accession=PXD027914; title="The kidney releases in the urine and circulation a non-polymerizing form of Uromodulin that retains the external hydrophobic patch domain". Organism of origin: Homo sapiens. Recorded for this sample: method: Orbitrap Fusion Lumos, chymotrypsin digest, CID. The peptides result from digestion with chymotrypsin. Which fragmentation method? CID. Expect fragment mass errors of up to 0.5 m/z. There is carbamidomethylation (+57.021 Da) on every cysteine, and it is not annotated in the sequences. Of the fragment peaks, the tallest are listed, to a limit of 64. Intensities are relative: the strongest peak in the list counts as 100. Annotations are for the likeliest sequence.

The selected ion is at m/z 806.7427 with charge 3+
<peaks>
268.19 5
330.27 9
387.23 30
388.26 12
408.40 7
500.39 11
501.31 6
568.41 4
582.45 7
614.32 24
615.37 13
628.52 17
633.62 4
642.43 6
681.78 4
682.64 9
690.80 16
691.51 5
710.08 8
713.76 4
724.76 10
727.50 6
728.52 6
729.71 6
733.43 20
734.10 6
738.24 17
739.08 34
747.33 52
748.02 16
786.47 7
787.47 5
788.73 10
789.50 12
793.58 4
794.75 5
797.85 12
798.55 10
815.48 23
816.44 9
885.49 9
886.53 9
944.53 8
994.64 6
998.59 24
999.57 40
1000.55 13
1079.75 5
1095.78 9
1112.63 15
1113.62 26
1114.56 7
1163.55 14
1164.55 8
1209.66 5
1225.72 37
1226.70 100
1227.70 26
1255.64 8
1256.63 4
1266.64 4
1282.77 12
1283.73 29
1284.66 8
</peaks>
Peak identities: y7 = 815.48; y7++ = 408.40; y8 +E = 944.53; y11 +PDV = 1255.64; y11++ = 628.52; y12++ +Y = 710.08; y17++ = 994.64; y19++ +GI = 1079.75; b7++ = 387.23; b10 +QVY = 1163.55; b10++ = 582.45; b13++ +PDV = 738.24; b19++ = 1095.78; y7-NH3 = 798.55; b14-H2O++ = 793.58; y7 iso1 = 816.44; b10 iso1 = 1164.55; y11 iso1 = 1256.63
Interpretation: MEGIEGRQVYPDVEPGYLRPL
Estimated confidence: strong
PTMs: none; Molecular formula: C108H168N28O33S; Calculated monoisotopic mass: 2417.2049 Da; Error: +0.6 ppm; Protein match: Aromatic-L-amino-acid decarboxylase (DDC, P20711); Measured neutral mass: 2417.206 Da